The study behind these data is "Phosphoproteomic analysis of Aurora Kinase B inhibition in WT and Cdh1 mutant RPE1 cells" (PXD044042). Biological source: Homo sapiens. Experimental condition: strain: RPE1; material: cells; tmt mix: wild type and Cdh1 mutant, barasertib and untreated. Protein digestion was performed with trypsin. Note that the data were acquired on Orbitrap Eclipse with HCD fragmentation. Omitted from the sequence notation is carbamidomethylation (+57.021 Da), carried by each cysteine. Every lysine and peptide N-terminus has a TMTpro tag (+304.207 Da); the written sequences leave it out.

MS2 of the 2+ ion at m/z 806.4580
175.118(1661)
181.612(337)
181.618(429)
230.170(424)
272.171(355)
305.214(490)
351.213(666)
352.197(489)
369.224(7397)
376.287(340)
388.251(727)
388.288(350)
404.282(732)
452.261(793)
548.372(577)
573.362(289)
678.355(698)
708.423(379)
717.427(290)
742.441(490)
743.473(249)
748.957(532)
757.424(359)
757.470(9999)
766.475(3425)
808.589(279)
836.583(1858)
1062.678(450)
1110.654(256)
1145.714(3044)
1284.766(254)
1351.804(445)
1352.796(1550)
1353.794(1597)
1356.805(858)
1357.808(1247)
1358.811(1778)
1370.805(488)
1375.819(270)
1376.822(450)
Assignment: VKPET[Phospho]PPR
Conf.: high
Next best: none close
Modifications: phosphorylation on T5
Theoretical neutral mass: 1610.9042 Da
Error: -1.7 ppm
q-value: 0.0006
Species: Homo sapiens
Precursor neutral mass: 1610.901 Da
Labelled peaks:
175.12 → y1
272.17 → y2
305.21 → tag ion
351.21 → y3-H2O
352.20 → y3-NH3
369.22 → y3
376.29 → a1
404.28 → b1
452.26 → y4-H3PO4
573.36 → b5-H3PO4^2
678.36 → y6-H3PO4
757.47 → precursor-H3PO4^2
808.59 → a2
836.58 → b2
1062.68 → b4
1110.65 → y7-H3PO4
1145.71 → b5-H3PO4